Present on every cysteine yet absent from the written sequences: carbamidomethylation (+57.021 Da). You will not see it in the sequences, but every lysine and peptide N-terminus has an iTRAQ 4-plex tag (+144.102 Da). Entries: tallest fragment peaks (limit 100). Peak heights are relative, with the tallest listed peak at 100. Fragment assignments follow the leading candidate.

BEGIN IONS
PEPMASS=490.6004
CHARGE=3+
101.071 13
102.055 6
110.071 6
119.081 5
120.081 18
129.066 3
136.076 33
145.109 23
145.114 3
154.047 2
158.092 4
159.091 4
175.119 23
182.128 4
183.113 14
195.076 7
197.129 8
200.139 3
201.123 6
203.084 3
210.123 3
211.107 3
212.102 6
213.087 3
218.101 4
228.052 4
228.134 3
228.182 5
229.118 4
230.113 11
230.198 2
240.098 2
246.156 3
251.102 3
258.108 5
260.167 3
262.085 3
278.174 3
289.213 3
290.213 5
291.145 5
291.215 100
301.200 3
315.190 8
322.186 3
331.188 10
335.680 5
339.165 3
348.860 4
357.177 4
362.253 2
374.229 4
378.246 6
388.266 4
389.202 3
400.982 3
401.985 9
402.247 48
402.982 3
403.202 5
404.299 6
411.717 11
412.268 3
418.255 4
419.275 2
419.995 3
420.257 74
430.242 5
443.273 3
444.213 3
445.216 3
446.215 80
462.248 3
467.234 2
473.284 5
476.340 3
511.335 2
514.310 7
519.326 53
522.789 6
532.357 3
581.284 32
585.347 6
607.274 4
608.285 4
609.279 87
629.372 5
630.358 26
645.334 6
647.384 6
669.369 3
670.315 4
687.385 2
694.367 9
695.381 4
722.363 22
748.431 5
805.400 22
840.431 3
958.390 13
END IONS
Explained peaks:
* 101.071 = Imm-Q
* 102.055 = Imm-E
* 136.076 = Imm-Y
* 145.109 = whole tag
* 159.091 = Imm-W
* 200.139 = internal QV-CO
* 201.123 = internal VE-CO
* 211.107 = internal VE-H2O
* 212.102 = internal TQ-H2O
* 228.134 = internal QV
* 229.118 = internal VE
* 230.113 = internal TQ
* 260.167 = y3²⁺
* 291.215 = y1
* 315.190 = y4-H2O²⁺
* 331.188 = b1
* 339.165 = internal QVE-H2O
* 357.177 = internal QVE
* 402.247 = y2-H2O
* 420.257 = y2
* 446.215 = b2
* 519.326 = y3
* 581.284 = a3
* 609.279 = b3
* 629.372 = y4-H2O
* 630.358 = y4-NH3
* 647.384 = y4
* 694.367 = a4
* 722.363 = b4
* 748.431 = y5
* 805.400 = b5-H2O
Matches:
1. WDYLTQVEK (confident, 99%)
Modifications: only the fixed ones; Elemental formula: C63[13C]6H104N14[15N]2O19; Precursor error: -0.8 ppm; Matched intensity: 69%; Backbone bonds with an ion: 8 of 8; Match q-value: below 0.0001; Species: Mus musculus; Precursor neutral mass: 1468.779 Da; Order not shown by the fragments: none

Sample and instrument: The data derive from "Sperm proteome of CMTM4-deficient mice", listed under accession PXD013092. Sample origin: Mus musculus. Proteolytic enzyme: trypsin. The instrument in this experiment was Q Exactive.